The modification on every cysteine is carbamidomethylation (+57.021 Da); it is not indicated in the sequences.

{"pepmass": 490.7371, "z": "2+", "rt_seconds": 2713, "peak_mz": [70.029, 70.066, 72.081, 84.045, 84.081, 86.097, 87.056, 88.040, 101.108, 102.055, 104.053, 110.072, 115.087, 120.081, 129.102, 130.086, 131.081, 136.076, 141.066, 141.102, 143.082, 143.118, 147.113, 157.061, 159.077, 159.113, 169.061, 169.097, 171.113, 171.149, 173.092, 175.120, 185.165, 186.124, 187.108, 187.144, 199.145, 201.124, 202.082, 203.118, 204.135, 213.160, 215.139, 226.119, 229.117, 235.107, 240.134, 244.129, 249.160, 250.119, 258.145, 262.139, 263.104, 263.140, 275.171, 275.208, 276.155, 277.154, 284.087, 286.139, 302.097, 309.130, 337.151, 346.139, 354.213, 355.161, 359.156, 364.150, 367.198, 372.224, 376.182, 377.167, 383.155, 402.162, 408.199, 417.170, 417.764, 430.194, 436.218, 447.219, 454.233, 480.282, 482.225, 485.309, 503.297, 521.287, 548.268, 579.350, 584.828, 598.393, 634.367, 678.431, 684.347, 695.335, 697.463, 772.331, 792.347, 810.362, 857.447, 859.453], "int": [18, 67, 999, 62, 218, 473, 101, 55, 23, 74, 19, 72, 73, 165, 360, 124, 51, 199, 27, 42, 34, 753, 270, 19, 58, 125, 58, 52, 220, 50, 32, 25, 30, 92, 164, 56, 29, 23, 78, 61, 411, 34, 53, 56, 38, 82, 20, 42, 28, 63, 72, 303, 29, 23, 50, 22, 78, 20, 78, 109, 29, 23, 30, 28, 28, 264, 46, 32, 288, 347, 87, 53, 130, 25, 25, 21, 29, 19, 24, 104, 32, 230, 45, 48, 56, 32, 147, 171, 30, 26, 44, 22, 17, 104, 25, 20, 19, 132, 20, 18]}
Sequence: GLDFTANDK
Probability: 99%
Mods: none
Molecular formula: C42H65N11O16
Monoisotopic mass: 979.4611 Da
Backbone bonds with an ion: 7 of 8
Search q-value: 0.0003
Species: Segatella baroniae
Precursor neutral mass: 979.460 Da
Order taken from the database: G1-L2
Marked peaks:
84.081	Imm-K-NH3
86.097	Imm-L/I
87.056	Imm-N
88.040	Imm-D
101.108	Imm-K
120.081	Imm-F
129.102	y1-H2O
130.086	y1-NH3
143.118	a2
147.113	y1
171.113	b2
244.129	y2-H2O
258.145	a3
262.139	y2
286.139	b3
346.139	internal DFT-H2O
359.156	y3-NH3
364.150	internal DFT
376.182	y3
402.162	internal TAND
430.194	y4-NH3
447.219	y4
482.225	parent-NH3++
548.268	y5
695.335	y6
792.347	y7-H2O
810.362	y7
Likely also present: EGDVVLYGK [z=2] - y2 204.135, b3 302.097, y3 367.198, y4 480.282, y5 579.350

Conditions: The origin of the sample is Segatella baroniae B14. The sample: strain: B14; material: cells; medium: M2-B. Cleavage enzyme: trypsin. The instrument was Q Exactive HF, and the fragmentation method was HCD.